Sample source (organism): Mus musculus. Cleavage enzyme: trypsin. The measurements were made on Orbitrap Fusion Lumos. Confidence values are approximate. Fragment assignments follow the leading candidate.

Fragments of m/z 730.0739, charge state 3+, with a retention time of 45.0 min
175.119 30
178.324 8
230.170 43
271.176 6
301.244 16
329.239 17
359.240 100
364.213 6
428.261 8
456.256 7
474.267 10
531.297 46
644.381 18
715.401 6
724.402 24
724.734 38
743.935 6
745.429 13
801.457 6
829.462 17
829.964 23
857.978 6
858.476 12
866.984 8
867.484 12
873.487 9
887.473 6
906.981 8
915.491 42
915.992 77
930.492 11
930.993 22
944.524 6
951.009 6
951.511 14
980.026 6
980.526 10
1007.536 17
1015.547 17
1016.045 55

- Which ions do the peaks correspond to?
  y_1+ +R 175.119, y_3+ +AL 359.240, y_4+ +D 474.267, y_13++ 829.462, y_15++ +SD 930.492, b_1+ +(tmt)-V 329.239, b_3+ +SD 531.297, b_4+ +L 644.381, b_5+ +T 745.429, b_6+ +Q 873.487, b_7+ +A 944.524, b_10++ +ANK(tmt) 743.935, b_12++ +NN 857.978, b_13++ +D 915.491, b_14++ +A 951.009, y_2-NH3+ 271.176, y_4-H2O+ 456.256, b_13-NH3++ 906.981, a_1+ 301.244, p-NH3+++ 724.402, whole tag 230.170, p-NH3+++ iso1 724.734, y_13++ iso1 829.964, b_13++ iso1 915.992, y_15++ iso1 930.993

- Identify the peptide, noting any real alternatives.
  - (tmt)-VSDLTQAANK(tmt)NNDALR (prob. 99%)

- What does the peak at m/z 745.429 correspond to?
  Assignment for m/z 745.429: b_5+, i.e. the first 5 residues (VSDLT), charge 1+.

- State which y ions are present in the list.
  y1, y3, y4, y13 and y15.

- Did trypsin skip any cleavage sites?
  1, namely after K10.